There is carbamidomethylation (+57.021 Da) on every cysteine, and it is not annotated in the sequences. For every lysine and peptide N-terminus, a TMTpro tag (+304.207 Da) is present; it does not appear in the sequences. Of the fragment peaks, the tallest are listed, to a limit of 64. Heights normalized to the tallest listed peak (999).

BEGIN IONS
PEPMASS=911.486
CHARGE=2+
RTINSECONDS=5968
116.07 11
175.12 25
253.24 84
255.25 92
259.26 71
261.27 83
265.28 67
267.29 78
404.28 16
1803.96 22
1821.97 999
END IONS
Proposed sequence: VQTGEEGMPLSTIR
Probability: 60%
Other candidates: something else, probability 40%
Assigned peaks: y1 at 175.12, b1 at 404.28, prec at 1821.97

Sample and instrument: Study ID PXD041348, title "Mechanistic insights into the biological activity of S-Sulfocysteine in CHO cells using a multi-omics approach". The sample was obtained from Cricetulus griseus. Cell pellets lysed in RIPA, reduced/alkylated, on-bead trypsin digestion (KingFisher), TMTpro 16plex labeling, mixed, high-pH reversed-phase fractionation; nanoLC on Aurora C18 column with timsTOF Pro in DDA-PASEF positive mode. Recorded for this sample: run type: fraction series; strain: CHO-K1 GS; material: cells; extract: tryptic peptides, high pH reversed-phase fraction; fraction: fraction 2. Protease for the digest: trypsin. Recorded on timsTOF Pro.